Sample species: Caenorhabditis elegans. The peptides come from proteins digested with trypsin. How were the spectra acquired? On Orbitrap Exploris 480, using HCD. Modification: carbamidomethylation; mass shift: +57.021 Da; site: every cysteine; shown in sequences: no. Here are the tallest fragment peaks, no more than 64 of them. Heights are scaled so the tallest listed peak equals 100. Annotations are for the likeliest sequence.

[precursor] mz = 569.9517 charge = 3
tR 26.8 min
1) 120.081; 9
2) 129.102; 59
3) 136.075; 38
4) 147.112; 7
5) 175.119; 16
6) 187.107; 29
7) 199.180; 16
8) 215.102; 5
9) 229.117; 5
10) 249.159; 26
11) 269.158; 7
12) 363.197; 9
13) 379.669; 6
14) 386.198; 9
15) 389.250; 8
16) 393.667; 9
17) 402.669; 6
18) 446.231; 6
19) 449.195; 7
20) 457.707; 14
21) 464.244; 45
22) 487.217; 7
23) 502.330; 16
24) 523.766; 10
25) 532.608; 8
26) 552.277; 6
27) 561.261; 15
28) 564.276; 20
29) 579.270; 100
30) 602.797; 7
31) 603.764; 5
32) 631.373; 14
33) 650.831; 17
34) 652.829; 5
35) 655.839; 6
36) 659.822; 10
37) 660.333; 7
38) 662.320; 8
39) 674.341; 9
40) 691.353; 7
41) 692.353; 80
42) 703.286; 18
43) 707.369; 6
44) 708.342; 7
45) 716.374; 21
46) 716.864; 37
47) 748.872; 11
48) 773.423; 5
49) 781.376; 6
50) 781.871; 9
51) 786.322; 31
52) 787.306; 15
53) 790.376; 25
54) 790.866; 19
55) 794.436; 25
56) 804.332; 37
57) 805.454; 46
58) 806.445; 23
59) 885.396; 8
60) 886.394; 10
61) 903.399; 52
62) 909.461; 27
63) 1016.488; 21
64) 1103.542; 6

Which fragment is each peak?
175.119 -> y1 +R | 389.250 -> y3 +TL | 502.330 -> y4 +I | 631.373 -> y5 +E | 794.436 -> y6 +Y | 909.461 -> y7 +D | 523.766 -> y8^2+ +H | 1103.542 -> y9 +G | 552.277 -> y9^2+ | 602.797 -> y10^2+ +T | 659.822 -> y11^2+ +N | 790.376 -> y13^2+ +FN | 662.320 -> b6 | 457.707 -> b8^2+ +HD | 603.764 -> b10^2+ +YE | 446.231 -> y7-H2O^2+ | 781.871 -> y13-NH3^2+ | 781.376 -> b7-H2O | 449.195 -> b8-NH3^2+ | 564.276 -> p-NH3^3+ | 120.081 -> F immonium | 136.075 -> Y immonium

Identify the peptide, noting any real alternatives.
KFNNTGHDYEITLR
Match confidence: 0.99
Further peaks fit a co-eluting peptide: KNEDTDTVLIDTTSR [z=3] - 363.197 -> y3 | 464.244 -> y4 | 579.270 -> y5 | 692.353 -> y6 | 703.286 -> b6 | 804.332 -> b7 | 903.399 -> b8 | 1016.488 -> b9